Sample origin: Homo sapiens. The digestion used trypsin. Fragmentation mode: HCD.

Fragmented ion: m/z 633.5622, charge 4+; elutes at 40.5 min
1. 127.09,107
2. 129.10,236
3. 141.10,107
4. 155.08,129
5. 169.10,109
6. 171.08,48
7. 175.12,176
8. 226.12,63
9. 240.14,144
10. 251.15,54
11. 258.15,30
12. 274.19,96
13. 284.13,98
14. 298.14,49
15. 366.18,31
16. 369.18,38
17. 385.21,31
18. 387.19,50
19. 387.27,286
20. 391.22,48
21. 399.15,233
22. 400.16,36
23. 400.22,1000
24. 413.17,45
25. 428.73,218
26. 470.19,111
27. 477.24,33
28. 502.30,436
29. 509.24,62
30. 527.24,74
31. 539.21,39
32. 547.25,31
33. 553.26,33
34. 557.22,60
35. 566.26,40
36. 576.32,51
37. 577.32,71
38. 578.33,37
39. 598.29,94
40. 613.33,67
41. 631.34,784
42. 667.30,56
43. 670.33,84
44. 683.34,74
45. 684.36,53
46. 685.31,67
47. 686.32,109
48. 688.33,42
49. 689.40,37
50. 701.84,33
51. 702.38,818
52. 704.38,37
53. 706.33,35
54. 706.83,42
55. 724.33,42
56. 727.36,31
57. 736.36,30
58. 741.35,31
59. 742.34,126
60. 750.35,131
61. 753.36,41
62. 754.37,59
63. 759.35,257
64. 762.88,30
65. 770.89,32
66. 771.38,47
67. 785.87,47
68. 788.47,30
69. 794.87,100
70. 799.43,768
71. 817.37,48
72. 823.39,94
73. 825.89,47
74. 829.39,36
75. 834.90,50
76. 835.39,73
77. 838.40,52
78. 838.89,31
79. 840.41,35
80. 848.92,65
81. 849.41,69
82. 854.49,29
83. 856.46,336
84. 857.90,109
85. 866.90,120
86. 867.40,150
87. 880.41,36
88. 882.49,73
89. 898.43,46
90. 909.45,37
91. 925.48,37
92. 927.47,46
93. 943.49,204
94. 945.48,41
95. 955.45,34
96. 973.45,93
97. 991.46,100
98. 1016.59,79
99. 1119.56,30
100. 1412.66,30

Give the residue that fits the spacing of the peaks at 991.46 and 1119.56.
With a residue mass of 128.09, lysine (K) matches the gap of 128.10.

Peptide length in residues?
Residues: 24.

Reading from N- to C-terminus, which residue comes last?
R (arginine).

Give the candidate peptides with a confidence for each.
EKEGMLM(ox)GVKPGEDASGPAEDLVR
Assignment confidence: 0.85
Next best: EKEGM(ox)LMGVKPGEDASGPAEDLVR 0.10
Positional isomers that this scan does not fully resolve.

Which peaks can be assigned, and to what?
internal-PG-CO at 127.09 | internal-PA-CO at 141.10 | internal-PG at 155.08 | internal-PA at 169.10 | y1 at 175.12 | internal-GPA at 226.12 | b2-H2O at 240.14 | b2 at 258.15 | y2 at 274.19 | internal-PGE at 284.13 | internal-PAE at 298.14 | b3-H2O at 369.18 | y3 at 387.27 | y7-H2O++ at 391.22 | internal-PGED at 399.15 | y7++ at 400.22 | internal-PAED at 413.17 | y8++ at 428.73 | internal-PGEDA at 470.19 | y4 at 502.30 | internal-PGEDAS at 557.22 | y5-H2O at 613.33 | y5 at 631.34 | b6-H2O at 670.33 | b6 at 688.33 | b13++ at 701.84 | y6 at 702.38 | y14++ at 706.83 | b14-H2O++ at 750.35 | b14++ at 759.35 | y15++ at 770.89 | b7-CH4SO at 771.38 | b15-H2O++ at 785.87 | b15++ at 794.87 | y7 at 799.43 | b7-H2O at 817.37 | b16-H2O++ at 829.39 | y8 at 856.46 | b17-H2O++ at 857.90 | b17++ at 866.90 | b17++ iso1 at 867.40 | y9-H2O at 925.48 | b9-CH4SO at 927.47 | y9 at 943.49 | b9-H2O at 973.45 | b9 at 991.46 | b10 at 1119.56